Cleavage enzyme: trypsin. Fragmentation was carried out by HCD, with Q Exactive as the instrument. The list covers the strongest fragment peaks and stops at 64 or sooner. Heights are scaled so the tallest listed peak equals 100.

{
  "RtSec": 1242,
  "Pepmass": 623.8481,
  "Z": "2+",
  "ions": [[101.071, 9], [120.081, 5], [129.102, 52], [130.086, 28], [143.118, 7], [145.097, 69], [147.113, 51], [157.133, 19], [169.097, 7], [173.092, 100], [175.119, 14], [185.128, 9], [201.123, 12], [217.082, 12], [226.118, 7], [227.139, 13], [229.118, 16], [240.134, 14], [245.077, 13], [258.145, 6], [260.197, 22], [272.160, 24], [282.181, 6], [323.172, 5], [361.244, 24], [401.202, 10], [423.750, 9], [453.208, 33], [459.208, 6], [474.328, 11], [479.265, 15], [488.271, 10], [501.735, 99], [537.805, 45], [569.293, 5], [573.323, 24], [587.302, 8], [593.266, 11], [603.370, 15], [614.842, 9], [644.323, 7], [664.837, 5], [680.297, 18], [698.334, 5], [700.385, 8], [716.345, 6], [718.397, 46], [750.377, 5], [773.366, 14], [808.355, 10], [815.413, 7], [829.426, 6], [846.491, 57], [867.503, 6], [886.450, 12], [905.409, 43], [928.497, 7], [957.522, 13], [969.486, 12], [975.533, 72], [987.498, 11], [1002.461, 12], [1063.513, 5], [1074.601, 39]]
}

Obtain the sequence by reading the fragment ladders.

Taking the precursor at m/z 623.8481 with its charge of 2+, we get a neutral mass of 1245.682 Da.

y series, C-terminal residue first, counted from water plus a proton (19.018):
y1 147.113: +128.095 = K
y2 260.197: +113.084 = L/I
y3 361.244: +101.047 = T
y4 474.328: +113.084 = L/I
y5 603.370: +129.042 = E
y6 718.397: +115.027 = D
y7 846.491: +128.094 = K
y8 975.533: +129.042 = E
y9 1074.601: +99.068 = V
From the last y ion to the intact peptide (MH+): 172.09 = a gap that could be A + T

With a proton (1.007) as the starting point, the b ladder from the N-terminus reads:
b2 173.092: +172.085 = a gap that could be A + T
b3 272.160: +99.068 = V
b4 401.202: +129.042 = E
b6 644.323: +243.121 = a gap that could be D + K, or R + S
b7 773.366: +129.043 = E
b8 886.450: +113.084 = L/I
b9 987.498: +101.048 = T
The gap from the last b ion to the whole peptide (MH+, less water) is 241.18, which corresponds to a gap that could be K + L/I

Sequence with mass gaps: {172.085}VEKDELTLK. Leu and Ile weigh the same, so both are written L.

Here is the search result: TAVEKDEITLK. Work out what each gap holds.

TA weighs 172.085, for the gap of 172.085.
Calculated mass 1245.682 Da; observed 1245.682 Da.

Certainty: near certain
Peak assignments:
| m/z | ion |
|---|---|
| 129.102 | y1-H2O |
| 130.086 | y1-NH3 |
| 145.097 | a2 |
| 147.113 | y1 |
| 173.092 | b2 |
| 201.123 | int(VE-CO) |
| 217.082 | int(DE-CO) |
| 229.118 | int(VE) |
| 240.134 | int(EK-H2O) |
| 245.077 | int(DE) |
| 258.145 | int(EK) |
| 260.197 | y2 |
| 272.160 | b3 |
| 361.244 | y3 |
| 401.202 | b4 |
| 423.750 | y7++ |
| 459.208 | int(DEIT) |
| 474.328 | y4 |
| 479.265 | y8-H2O++ |
| 488.271 | y8++ |
| 537.805 | y9++ |
| 573.323 | y10++ |
| 603.370 | y5 |
| 614.842 | parent-H2O++ |
| 644.323 | b6 |
| 700.385 | y6-H2O |
| 718.397 | y6 |
| 773.366 | b7 |
| 846.491 | y7 |
| 886.450 | b8 |
| 957.522 | y8-H2O |
| 969.486 | b9-H2O |
| 975.533 | y8 |
| 987.498 | b9 |
| 1074.601 | y9 |